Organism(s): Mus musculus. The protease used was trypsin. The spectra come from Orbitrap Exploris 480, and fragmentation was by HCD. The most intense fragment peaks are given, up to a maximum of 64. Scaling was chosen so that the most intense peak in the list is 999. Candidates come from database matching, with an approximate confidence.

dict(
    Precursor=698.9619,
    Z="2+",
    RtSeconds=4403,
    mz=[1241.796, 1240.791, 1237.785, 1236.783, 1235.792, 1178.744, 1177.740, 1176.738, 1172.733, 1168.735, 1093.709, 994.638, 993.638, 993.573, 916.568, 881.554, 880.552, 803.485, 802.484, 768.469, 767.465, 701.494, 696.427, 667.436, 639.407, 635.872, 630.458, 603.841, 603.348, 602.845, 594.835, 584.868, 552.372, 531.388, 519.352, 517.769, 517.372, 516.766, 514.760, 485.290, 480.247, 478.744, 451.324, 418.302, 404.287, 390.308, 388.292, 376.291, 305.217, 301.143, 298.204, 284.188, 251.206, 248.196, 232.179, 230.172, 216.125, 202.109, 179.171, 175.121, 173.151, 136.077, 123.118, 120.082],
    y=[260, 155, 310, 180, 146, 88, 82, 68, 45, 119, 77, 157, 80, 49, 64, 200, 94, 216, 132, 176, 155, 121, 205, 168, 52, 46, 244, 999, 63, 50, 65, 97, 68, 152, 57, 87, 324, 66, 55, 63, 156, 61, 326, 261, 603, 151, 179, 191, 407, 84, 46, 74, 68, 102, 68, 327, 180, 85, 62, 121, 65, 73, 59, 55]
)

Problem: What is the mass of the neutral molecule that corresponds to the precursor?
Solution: A neutral mass of 1395.909 Da follows from (m/z − 1.00728) × 2.

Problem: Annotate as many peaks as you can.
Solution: {"y_1 +K(+304.21)": 451.324, "y_2 +T": 552.372, "y_3 +S": 639.407, "y_4 +G": 696.427, "y_5 +A": 767.465, "y_6 +L": 880.552, "y_7 +I": 993.638, "b_1 +(+304.21)-V": 404.287, "b_2 +I": 517.372, "b_3 +L": 630.458, "b_4 +A": 701.494, "a_1": 376.291, "tag ion": 305.217}

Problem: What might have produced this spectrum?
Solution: (+304.21)-VILAGSTK(+304.21) 0.99

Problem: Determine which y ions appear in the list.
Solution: y1, y2, y3, y4, y5, y6 and y7.

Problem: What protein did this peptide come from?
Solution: WD repeat-containing protein 19 (Wdr19, Q3UGF1), residues 596 to 603.

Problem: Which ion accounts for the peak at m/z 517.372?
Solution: m/z 517.372, ion b_2, the first 2 residues (VI), charge 1+.